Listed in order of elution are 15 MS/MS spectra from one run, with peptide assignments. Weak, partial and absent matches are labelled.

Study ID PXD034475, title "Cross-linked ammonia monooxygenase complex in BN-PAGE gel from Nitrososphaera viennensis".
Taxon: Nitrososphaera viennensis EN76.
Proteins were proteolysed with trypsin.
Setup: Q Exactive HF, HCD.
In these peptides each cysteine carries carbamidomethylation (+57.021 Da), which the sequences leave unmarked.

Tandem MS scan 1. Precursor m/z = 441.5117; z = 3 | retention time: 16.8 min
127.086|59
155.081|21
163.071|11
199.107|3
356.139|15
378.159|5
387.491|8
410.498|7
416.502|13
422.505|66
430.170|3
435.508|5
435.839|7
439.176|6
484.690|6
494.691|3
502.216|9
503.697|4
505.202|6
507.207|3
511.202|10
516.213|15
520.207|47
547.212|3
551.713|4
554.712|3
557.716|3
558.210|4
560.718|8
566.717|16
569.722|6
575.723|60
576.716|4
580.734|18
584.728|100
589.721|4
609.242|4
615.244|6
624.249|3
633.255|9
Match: GPEAQEGRPAESG, carrying a calcium ion in place of two protons (+37.947 Da) at an undetermined site, probable
Taxon: Nitrososphaera viennensis; Neutral mass: 1321.513 Da
Marked peaks:
| m/z | ion |
|---|---|
| 163.071 | y2 |
| 484.690 | y9²⁺ |
| 520.207 | y10²⁺ |
| 584.728 | y11²⁺ |
| 633.255 | y12²⁺ |
| 422.505 | y12³⁺ |
| 155.081 | b2 |
| 516.213 | b10²⁺ |
| 580.734 | b11²⁺ |
| 624.249 | b12²⁺ |
| 511.202 | y10-H2O²⁺ |
| 575.723 | y11-H2O²⁺ |
| 507.207 | b10-H2O²⁺ |
| 615.244 | b12-H2O²⁺ |
| 127.086 | a2 |
| 435.508 | p-H2O³⁺ |
| 435.839 | p-NH3³⁺ |

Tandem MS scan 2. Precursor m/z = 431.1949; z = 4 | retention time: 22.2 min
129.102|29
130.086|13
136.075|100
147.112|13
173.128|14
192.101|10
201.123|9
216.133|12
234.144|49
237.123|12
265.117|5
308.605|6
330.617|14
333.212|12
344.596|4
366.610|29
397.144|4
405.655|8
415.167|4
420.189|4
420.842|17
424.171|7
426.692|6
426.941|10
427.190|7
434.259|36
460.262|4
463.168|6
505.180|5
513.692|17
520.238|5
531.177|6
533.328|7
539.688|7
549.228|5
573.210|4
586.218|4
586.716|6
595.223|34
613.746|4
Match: YTDQADASGNKVTVSK with a calcium ion in place of two protons (+37.947 Da) (unlocalised), probable
Taxon: Nitrososphaera viennensis; Neutral mass: 1720.750 Da
Marked peaks:
| m/z | ion |
|---|---|
| 147.112 | y1 |
| 234.144 | y2 |
| 333.212 | y3 |
| 434.259 | y4 |
| 533.328 | y5 |
| 460.262 | y9²⁺ |
| 520.238 | y15³⁺ |
| 265.117 | b2 |
| 595.223 | b11²⁺ |
| 129.102 | y1-H2O |
| 130.086 | y1-NH3 |
| 216.133 | y2-H2O |
| 586.218 | b11-H2O²⁺ |
| 237.123 | a2 |
| 426.692 | p-H2O⁴⁺ |
| 426.941 | p-NH3⁴⁺ |
| 173.128 | internal VT-CO |
| 201.123 | internal VT |
| 136.075 | imm Y |
| 427.190 | p-NH3⁴⁺ isotope |
| 586.716 | b11-H2O²⁺ isotope |

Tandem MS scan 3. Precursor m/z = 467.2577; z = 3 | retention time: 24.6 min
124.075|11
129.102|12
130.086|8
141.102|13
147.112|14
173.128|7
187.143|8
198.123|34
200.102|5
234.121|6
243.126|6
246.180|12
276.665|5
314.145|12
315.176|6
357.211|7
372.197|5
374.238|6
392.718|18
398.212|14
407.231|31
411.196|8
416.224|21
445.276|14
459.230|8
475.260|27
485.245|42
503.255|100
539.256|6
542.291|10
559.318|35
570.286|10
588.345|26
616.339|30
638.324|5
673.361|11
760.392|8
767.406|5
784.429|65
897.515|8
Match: RGTTSLGS(-18.01)VNAQVK, likely
Neutral mass: 1398.751 Da
Marked peaks:
| m/z | ion |
|---|---|
| 147.112 | y1 |
| 246.180 | y2 |
| 374.238 | y3 |
| 445.276 | y4 |
| 559.318 | y5 |
| 784.429 | y8 |
| 392.718 | y8²⁺ |
| 897.515 | y9 |
| 315.176 | b3 |
| 416.224 | b4 |
| 503.255 | b5 |
| 616.339 | b6 |
| 673.361 | b7 |
| 129.102 | y1-H2O |
| 130.086 | y1-NH3 |
| 357.211 | y3-NH3 |
| 542.291 | y5-NH3 |
| 767.406 | y8-NH3 |
| 398.212 | b4-H2O |
| 200.102 | b4-NH3²⁺ |
| 485.245 | b5-H2O |
| 243.126 | b5-H2O²⁺ |
| 475.260 | a5 |
| 588.345 | a6 |
| 314.145 | internal NAQ |

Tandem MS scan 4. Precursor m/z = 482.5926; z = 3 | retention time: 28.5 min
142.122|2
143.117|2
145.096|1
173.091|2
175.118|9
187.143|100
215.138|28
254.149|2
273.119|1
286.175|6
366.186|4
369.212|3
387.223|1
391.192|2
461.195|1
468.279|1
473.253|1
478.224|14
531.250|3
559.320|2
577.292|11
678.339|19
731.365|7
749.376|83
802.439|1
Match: not identified
Neutral mass: 1444.756 Da

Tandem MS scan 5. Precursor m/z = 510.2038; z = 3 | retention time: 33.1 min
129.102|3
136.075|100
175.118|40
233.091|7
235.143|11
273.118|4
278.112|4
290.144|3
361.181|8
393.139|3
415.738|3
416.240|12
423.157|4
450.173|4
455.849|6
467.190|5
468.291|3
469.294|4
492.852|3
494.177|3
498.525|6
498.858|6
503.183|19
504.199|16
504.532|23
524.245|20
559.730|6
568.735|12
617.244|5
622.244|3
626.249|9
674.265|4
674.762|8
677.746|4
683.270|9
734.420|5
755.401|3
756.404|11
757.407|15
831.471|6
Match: YNDKYPADYADR with a calcium ion in place of two protons (+37.947 Da); the site is not settled, probable
Taxon: Nitrososphaera viennensis; Neutral mass: 1527.590 Da
Marked peaks:
| m/z | ion |
|---|---|
| 175.118 | y1 |
| 290.144 | y2 |
| 361.181 | y3 |
| 524.245 | y4 |
| 423.157 | y7²⁺ |
| 568.735 | y9²⁺ |
| 626.249 | y10²⁺ |
| 683.270 | y11²⁺ |
| 455.849 | y11³⁺ |
| 278.112 | b2 |
| 393.139 | b3 |
| 503.183 | b8²⁺ |
| 677.746 | b11²⁺ |
| 273.118 | y2-NH3 |
| 559.730 | y9-H2O²⁺ |
| 617.244 | y10-H2O²⁺ |
| 674.265 | y11-H2O²⁺ |
| 674.762 | y11-NH3²⁺ |
| 494.177 | b8-H2O²⁺ |
| 504.199 | p-H2O³⁺ |
| 504.532 | p-NH3³⁺ |
| 136.075 | imm Y |

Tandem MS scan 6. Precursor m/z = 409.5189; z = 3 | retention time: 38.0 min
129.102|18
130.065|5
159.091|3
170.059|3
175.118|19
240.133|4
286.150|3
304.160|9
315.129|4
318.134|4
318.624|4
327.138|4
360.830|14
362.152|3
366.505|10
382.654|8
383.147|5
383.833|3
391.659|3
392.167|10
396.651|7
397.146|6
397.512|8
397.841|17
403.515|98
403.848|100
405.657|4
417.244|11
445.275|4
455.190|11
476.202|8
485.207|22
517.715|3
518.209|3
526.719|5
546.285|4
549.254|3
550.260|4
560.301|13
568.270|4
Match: EKWAQELER with a calcium ion in place of two protons (+37.947 Da) (unlocalised), probable
Taxon: Nitrososphaera viennensis; Neutral mass: 1225.535 Da
Marked peaks:
| m/z | ion |
|---|---|
| 175.118 | y1 |
| 304.160 | y2 |
| 417.244 | y3 |
| 392.167 | y6²⁺ |
| 485.207 | y7²⁺ |
| 549.254 | y8²⁺ |
| 366.505 | y8³⁺ |
| 405.657 | b6²⁺ |
| 526.719 | b8²⁺ |
| 286.150 | y2-H2O |
| 476.202 | y7-H2O²⁺ |
| 240.133 | b2-H2O |
| 396.651 | b6-H2O²⁺ |
| 397.146 | b6-NH3²⁺ |
| 517.715 | b8-H2O²⁺ |
| 518.209 | b8-NH3²⁺ |
| 403.515 | p-H2O³⁺ |
| 403.848 | p-NH3³⁺ |
| 159.091 | imm W |

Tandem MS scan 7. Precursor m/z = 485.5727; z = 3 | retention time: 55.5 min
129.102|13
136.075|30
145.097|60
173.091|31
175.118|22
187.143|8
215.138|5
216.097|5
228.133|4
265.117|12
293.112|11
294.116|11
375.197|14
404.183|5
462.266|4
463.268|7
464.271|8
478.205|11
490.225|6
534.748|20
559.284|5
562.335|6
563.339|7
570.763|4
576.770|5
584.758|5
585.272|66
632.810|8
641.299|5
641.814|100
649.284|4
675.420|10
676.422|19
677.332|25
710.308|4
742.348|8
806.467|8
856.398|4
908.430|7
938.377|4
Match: TALTIVGSAEDAER + a sodium ion in place of a proton (+21.982 Da) (site open), probable
Taxon: Nitrososphaera viennensis; Neutral mass: 1453.696 Da
Marked peaks:
| m/z | ion |
|---|---|
| 175.118 | y1 |
| 375.197 | y3 |
| 490.225 | y4 |
| 478.205 | y9²⁺ |
| 534.748 | y10²⁺ |
| 585.272 | y11²⁺ |
| 641.814 | y12²⁺ |
| 677.332 | y13²⁺ |
| 173.091 | b2 |
| 938.377 | y9-NH3 |
| 632.810 | y12-H2O²⁺ |
| 145.097 | a2 |
| 187.143 | internal LT-CO |
| 215.138 | internal LT |
| 216.097 | internal GSA |

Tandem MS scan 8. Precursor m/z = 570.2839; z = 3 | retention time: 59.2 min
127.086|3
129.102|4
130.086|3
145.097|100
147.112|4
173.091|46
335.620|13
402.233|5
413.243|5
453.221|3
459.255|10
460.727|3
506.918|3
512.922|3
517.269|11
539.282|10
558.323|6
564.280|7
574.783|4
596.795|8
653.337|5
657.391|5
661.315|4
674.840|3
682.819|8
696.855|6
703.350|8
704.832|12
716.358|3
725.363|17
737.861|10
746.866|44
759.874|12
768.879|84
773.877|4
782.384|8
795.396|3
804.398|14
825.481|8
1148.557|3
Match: TASGSIDITPAVVGPGTK with a calcium ion in place of two protons (+37.947 Da); the site is not settled, probable
Taxon: Nitrososphaera viennensis; Neutral mass: 1707.830 Da
Marked peaks:
| m/z | ion |
|---|---|
| 147.112 | y1 |
| 402.233 | y4 |
| 459.255 | y5 |
| 558.323 | y6 |
| 657.391 | y7 |
| 825.481 | y9 |
| 413.243 | y9²⁺ |
| 596.795 | y12²⁺ |
| 653.337 | y13²⁺ |
| 696.855 | y14²⁺ |
| 725.363 | y15²⁺ |
| 768.879 | y16²⁺ |
| 512.922 | y16³⁺ |
| 804.398 | y17²⁺ |
| 173.091 | b2 |
| 129.102 | y1-H2O |
| 130.086 | y1-NH3 |
| 716.358 | y15-H2O²⁺ |
| 759.874 | y16-H2O²⁺ |
| 795.396 | y17-H2O²⁺ |
| 145.097 | a2 |
| 564.280 | p-H2O³⁺ |

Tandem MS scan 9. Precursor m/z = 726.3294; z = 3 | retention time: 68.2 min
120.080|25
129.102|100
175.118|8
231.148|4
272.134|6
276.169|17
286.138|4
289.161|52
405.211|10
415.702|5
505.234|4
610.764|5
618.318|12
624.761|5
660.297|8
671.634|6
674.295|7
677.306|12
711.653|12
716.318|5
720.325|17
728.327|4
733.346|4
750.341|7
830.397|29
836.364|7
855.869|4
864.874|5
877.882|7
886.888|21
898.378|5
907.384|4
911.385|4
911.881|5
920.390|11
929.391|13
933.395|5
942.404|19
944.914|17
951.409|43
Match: FKETGDNTGIFVPDITDNR with a calcium ion in place of two protons (+37.947 Da) (unlocalised), probable
Taxon: Nitrososphaera viennensis; Neutral mass: 2175.966 Da
Marked peaks:
| m/z | ion |
|---|---|
| 175.118 | y1 |
| 289.161 | y2 |
| 505.234 | y4 |
| 618.318 | y5 |
| 733.346 | y6 |
| 830.397 | y7 |
| 415.702 | y7²⁺ |
| 836.364 | y15²⁺ |
| 886.888 | y16²⁺ |
| 951.409 | y17²⁺ |
| 677.306 | y18³⁺ |
| 276.169 | b2 |
| 405.211 | b3 |
| 624.761 | b11²⁺ |
| 674.295 | b12²⁺ |
| 944.914 | b17²⁺ |
| 272.134 | y2-NH3 |
| 716.318 | y6-NH3 |
| 877.882 | y16-H2O²⁺ |
| 942.404 | y17-H2O²⁺ |
| 720.325 | p-H2O³⁺ |
| 120.080 | imm F |

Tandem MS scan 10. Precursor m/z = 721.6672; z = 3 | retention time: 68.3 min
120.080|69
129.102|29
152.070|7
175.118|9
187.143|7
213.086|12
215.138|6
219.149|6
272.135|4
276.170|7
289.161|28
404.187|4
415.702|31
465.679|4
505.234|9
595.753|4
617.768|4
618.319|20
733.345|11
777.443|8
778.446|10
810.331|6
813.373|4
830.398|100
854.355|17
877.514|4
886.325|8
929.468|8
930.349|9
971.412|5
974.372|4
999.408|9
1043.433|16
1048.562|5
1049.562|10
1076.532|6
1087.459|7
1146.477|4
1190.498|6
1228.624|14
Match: FKETGDNTGIFVPDITDNR plus an aluminium ion in place of three protons (+23.958 Da), site not determined, probable
Taxon: Nitrososphaera viennensis; Neutral mass: 2161.980 Da
Marked peaks:
| m/z | ion |
|---|---|
| 175.118 | y1 |
| 289.161 | y2 |
| 404.187 | y3 |
| 505.234 | y4 |
| 618.319 | y5 |
| 733.345 | y6 |
| 830.398 | y7 |
| 415.702 | y7²⁺ |
| 929.468 | y8 |
| 1076.532 | y9 |
| 276.170 | b2 |
| 974.372 | b9 |
| 1087.459 | b10 |
| 617.768 | b11²⁺ |
| 272.135 | y2-NH3 |
| 813.373 | y7-NH3 |
| 1228.624 | y11-H2O |
| 187.143 | internal IT-CO |
| 213.086 | internal PD |
| 215.138 | internal IT |
| 120.080 | imm F |

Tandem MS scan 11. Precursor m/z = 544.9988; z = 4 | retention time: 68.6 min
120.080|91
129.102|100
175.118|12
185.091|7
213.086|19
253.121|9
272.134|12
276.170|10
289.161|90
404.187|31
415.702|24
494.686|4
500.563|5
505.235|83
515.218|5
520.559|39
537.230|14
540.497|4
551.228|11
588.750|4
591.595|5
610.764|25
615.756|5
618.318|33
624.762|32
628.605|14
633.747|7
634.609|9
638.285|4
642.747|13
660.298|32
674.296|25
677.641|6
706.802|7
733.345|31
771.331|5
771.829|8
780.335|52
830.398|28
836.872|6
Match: FKETGDNTGIFVPDITDNR + a calcium ion in place of two protons (+37.947 Da) (site open), probable
Taxon: Nitrososphaera viennensis; Neutral mass: 2175.966 Da
Marked peaks:
| m/z | ion |
|---|---|
| 175.118 | y1 |
| 289.161 | y2 |
| 404.187 | y3 |
| 505.235 | y4 |
| 253.121 | y4²⁺ |
| 618.318 | y5 |
| 733.345 | y6 |
| 830.398 | y7 |
| 415.702 | y7²⁺ |
| 276.170 | b2 |
| 494.686 | b9²⁺ |
| 551.228 | b10²⁺ |
| 624.762 | b11²⁺ |
| 674.296 | b12²⁺ |
| 780.335 | b14²⁺ |
| 836.872 | b15²⁺ |
| 272.134 | y2-NH3 |
| 615.756 | b11-H2O²⁺ |
| 771.331 | b14-H2O²⁺ |
| 771.829 | b14-NH3²⁺ |
| 540.497 | p-H2O⁴⁺ |
| 185.091 | internal PD-CO |
| 213.086 | internal PD |
| 120.080 | imm F |

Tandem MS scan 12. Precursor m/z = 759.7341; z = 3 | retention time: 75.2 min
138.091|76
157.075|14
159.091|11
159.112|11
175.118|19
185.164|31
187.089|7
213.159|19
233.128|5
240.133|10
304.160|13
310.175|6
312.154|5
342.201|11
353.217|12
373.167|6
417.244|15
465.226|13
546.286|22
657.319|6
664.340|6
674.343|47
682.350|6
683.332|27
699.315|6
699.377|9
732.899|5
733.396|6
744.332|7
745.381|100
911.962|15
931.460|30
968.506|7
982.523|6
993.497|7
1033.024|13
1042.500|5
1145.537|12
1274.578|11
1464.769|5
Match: no confident match
Neutral mass: 2276.180 Da

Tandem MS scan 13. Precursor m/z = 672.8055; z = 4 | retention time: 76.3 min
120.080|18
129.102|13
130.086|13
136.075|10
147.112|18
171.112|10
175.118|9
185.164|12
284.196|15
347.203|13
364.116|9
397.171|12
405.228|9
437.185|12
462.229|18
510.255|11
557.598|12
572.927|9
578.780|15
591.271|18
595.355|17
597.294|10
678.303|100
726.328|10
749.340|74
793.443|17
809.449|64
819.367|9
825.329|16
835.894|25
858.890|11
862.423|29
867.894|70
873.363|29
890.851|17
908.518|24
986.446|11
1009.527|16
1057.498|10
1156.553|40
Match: LVRPEVDVMCTAFHDNEETFLK with a calcium ion in place of two protons (+37.947 Da) (unlocalised), possible
Neutral mass: 2687.193 Da
Marked peaks:
| m/z | ion |
|---|---|
| 147.112 | y1 |
| 825.329 | y13²⁺ |
| 890.851 | y14²⁺ |
| 595.355 | b5 |
| 809.449 | b7 |
| 405.228 | b7²⁺ |
| 908.518 | b8 |
| 129.102 | y1-H2O |
| 130.086 | y1-NH3 |
| 185.164 | a2 |
| 120.080 | imm F |

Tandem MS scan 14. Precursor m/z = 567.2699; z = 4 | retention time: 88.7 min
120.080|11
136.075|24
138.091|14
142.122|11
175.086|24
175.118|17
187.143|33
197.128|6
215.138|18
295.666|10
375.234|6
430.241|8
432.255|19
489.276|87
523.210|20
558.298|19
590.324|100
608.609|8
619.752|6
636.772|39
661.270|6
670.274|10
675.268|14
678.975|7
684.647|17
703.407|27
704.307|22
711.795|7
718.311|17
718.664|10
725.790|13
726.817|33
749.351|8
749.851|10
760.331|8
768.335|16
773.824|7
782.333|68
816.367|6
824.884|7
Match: LTIDGQTYDINYQITGGSLR, carrying a calcium ion in place of two protons (+37.947 Da) at an undetermined site, possible
Neutral mass: 2265.050 Da
Marked peaks:
| m/z | ion |
|---|---|
| 175.118 | y1 |
| 375.234 | y3 |
| 432.255 | y4 |
| 489.276 | y5 |
| 590.324 | y6 |
| 295.666 | y6²⁺ |
| 703.407 | y7 |
| 215.138 | b2 |
| 197.128 | b2-H2O |
| 187.143 | a2 |
| 136.075 | imm Y |

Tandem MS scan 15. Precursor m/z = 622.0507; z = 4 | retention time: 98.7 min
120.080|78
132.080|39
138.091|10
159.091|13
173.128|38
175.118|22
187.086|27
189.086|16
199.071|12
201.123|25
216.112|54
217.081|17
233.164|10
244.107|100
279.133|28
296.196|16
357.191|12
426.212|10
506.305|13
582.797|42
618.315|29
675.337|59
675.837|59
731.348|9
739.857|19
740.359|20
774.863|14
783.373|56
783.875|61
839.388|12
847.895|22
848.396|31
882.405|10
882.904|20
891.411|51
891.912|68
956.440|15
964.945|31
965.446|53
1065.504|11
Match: GWLSLFSESENAGNRW(+15.99)EFLAR, likely
Neutral mass: 2484.174 Da
Marked peaks:
| m/z | ion |
|---|---|
| 175.118 | y1 |
| 506.305 | y4 |
| 582.797 | y9²⁺ |
| 618.315 | y10²⁺ |
| 675.337 | y11²⁺ |
| 739.857 | y12²⁺ |
| 783.373 | y13²⁺ |
| 847.895 | y14²⁺ |
| 891.411 | y15²⁺ |
| 964.945 | y16²⁺ |
| 244.107 | b2 |
| 357.191 | b3 |
| 731.348 | y12-NH3²⁺ |
| 774.863 | y13-NH3²⁺ |
| 839.388 | y14-NH3²⁺ |
| 882.405 | y15-H2O²⁺ |
| 882.904 | y15-NH3²⁺ |
| 426.212 | b4-H2O |
| 216.112 | a2 |
| 173.128 | internal LS-CO |
| 189.086 | internal SE-CO |
| 199.071 | internal SE-H2O |
| 201.123 | internal LS |
| 217.081 | internal SE |
| 120.080 | imm F |
| 159.091 | imm W |
| 675.837 | y11²⁺ isotope |
| 740.359 | y12²⁺ isotope |
| 783.875 | y13²⁺ isotope |
| 848.396 | y14²⁺ isotope |
| 891.912 | y15²⁺ isotope |
| 965.446 | y16²⁺ isotope |